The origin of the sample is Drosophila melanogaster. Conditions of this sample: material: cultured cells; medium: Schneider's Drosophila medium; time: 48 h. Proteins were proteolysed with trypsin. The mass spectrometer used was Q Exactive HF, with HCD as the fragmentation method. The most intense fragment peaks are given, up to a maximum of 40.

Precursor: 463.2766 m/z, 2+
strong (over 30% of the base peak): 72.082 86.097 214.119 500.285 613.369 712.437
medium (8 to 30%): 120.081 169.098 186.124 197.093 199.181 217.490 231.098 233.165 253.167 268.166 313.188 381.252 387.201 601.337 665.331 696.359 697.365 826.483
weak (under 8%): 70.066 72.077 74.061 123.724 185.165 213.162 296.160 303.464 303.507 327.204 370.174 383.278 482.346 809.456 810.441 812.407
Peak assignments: P immonium (70.07), V immonium (72.08), L/I immonium (86.10), int VL-CO (185.17), a2 (186.12), b2-NH3 (197.09), int VL (213.16), b2 (214.12), y2 (231.10), b3-NH3 (296.16), b3 (313.19), int NVL (327.20), y3-NH3 (370.17), int LIR (383.28), y3 (387.20), int VLIR (482.35), y4 (500.29), y5 (613.37), y6 (712.44), y7-NH3 (809.46), y7 (826.48)
Sequence: VNVLIRPD
Probability correct: 0.99
Alternative assignments: -
Molecular formula: C41H72N12O12 | Theoretical neutral mass: 924.5393 Da | Precursor mass error: -0.7 ppm | Backbone bonds with an ion: 6 of 7 | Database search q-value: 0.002 | Protein: IP17216p (RpL23a, A1A6X4) | Organism: Drosophila melanogaster | Neutral mass: 924.539 Da | Cleavage: one end was not made by the enzyme